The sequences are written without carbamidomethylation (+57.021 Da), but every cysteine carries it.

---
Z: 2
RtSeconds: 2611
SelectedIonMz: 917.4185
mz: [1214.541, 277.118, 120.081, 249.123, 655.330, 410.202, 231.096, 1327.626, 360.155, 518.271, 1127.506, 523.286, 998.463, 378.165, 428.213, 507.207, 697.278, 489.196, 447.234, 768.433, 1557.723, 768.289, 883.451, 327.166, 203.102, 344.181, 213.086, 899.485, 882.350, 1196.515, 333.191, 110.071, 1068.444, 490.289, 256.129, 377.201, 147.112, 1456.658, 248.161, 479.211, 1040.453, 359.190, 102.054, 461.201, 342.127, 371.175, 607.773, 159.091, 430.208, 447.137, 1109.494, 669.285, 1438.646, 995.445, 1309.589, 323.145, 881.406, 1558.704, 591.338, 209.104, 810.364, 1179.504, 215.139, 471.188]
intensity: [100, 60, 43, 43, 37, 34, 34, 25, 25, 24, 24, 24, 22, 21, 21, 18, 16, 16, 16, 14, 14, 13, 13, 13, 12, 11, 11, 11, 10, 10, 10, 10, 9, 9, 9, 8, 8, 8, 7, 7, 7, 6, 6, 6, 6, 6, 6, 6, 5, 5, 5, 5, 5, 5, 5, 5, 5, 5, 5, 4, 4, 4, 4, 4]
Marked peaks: {"imm(E)": 102.054, "imm(H)": 110.071, "imm(F)": 120.081, "y1": 147.112, "imm(W)": 159.091, "ET-CO internal": 203.102, "HA internal": 209.104, "ET-H2O internal": 213.086, "ET internal": 231.096, "a2": 249.123, "b2": 277.118, "HAN internal": 323.145, "y2": 333.191, "TEI internal": 344.181, "b3-H2O": 360.155, "b3": 378.165, "y3-NH3": 430.208, "SEDD internal": 447.137, "y3": 447.234, "a4": 479.211, "b4-H2O": 489.196, "b4": 507.207, "y4": 518.271, "y10++": 607.773, "y5": 655.330, "y8": 998.463, "y9-H2O": 1109.494, "y9": 1127.506, "b10": 1179.504, "y10": 1214.541, "y11": 1327.626, "y12-H2O": 1438.646, "y12": 1456.658, "y13": 1557.723}
Proposed sequence: FETEISEDDIHANWK
Reliability: 0.99
Mods: none; Formula: C81H116N20O29; Calculated mass: 1832.8217 Da; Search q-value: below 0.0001; Protein: Titin (Ttn, A2ASS6); Location: 13915-13929; Organism: Mus musculus

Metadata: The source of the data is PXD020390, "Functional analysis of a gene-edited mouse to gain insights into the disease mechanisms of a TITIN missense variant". The sample was sourced from Mus musculus. Heart proteins fractionated into myofilament and cytoplasmic fractions; digestion on S-Trap 96-well plates following the manufacturer's protocol; LC-MS/MS on a Q Exactive. Conditions of this sample: material: heart. Digest: trypsin. What were the spectra measured on? Q Exactive.